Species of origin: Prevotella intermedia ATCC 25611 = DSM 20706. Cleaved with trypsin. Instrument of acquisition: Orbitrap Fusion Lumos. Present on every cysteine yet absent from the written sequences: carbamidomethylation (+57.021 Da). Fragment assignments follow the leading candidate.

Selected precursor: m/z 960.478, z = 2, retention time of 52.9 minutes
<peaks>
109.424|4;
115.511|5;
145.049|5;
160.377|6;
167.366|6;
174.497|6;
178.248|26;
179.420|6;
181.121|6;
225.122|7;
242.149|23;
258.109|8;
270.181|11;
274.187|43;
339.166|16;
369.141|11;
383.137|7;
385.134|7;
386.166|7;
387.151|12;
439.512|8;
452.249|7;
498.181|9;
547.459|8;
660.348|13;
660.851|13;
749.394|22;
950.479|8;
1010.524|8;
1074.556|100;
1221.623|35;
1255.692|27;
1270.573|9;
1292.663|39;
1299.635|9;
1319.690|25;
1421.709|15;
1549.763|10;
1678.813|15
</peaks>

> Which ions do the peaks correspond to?
b2-17 225.12, b2 242.15, internal QE 258.11, y2 274.19, internal QEGA 386.17, internal EGAE 387.15, y6 749.39, y9 1074.56, y10 1221.62, y11 1292.66, y12 1421.71, y14 1549.76, y15 1678.81

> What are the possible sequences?
IQEGAEAFPLDNVFDVR (99%)

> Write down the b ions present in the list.
b2.

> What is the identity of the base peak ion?
m/z: 1074.556 | Ion: y9 | Description: the last 9 residues (PLDNVFDVR), charge 1+